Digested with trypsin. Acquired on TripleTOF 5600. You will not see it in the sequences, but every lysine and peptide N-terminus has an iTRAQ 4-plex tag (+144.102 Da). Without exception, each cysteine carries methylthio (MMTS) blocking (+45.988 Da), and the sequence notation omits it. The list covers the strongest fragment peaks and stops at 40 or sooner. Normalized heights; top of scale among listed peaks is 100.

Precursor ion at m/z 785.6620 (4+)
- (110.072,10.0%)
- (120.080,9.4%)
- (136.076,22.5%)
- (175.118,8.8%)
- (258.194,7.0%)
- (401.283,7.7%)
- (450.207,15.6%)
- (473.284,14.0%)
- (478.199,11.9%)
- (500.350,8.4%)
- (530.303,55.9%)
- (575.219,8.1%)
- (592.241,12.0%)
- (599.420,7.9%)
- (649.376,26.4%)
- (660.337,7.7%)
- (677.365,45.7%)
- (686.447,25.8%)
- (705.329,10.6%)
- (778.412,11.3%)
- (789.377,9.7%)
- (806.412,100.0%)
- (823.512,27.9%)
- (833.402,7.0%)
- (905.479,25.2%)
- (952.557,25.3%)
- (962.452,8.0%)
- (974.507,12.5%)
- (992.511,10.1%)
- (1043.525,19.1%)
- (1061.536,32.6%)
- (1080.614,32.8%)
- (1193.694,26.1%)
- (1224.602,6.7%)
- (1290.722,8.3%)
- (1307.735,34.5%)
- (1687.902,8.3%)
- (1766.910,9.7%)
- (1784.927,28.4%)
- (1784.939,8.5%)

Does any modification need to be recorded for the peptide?
No modifications to list.

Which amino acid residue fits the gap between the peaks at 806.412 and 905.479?
With a residue mass of 99.068, valine (V) matches the gap of 99.067.

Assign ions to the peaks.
[(110.072, "imm. H"), (120.080, "imm. F"), (136.076, "imm. Y"), (175.118, "y1"), (258.194, "b1"), (401.283, "y3"), (473.284, "b3"), (478.199, "internal-PGEGH"), (500.350, "y4"), (530.303, "b4"), (592.241, "internal-PGEGHN"), (599.420, "y5"), (649.376, "a5"), (660.337, "b5-NH3"), (677.365, "b5"), (686.447, "y6"), (778.412, "a6"), (789.377, "b6-NH3"), (806.412, "b6"), (823.512, "y7"), (905.479, "b7"), (952.557, "y8"), (974.507, "b8-H2O"), (992.511, "b8"), (1061.536, "b9-H2O"), (1080.614, "y9"), (1193.694, "y10"), (1224.602, "b10-H2O"), (1290.722, "y11-NH3"), (1307.735, "y11"), (1687.902, "y15"), (1766.910, "y16-H2O"), (1784.939, "y16")]

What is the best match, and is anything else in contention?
{"LTNGFEVSSYIPGEGHNLQEHSVVLIR": 0.99}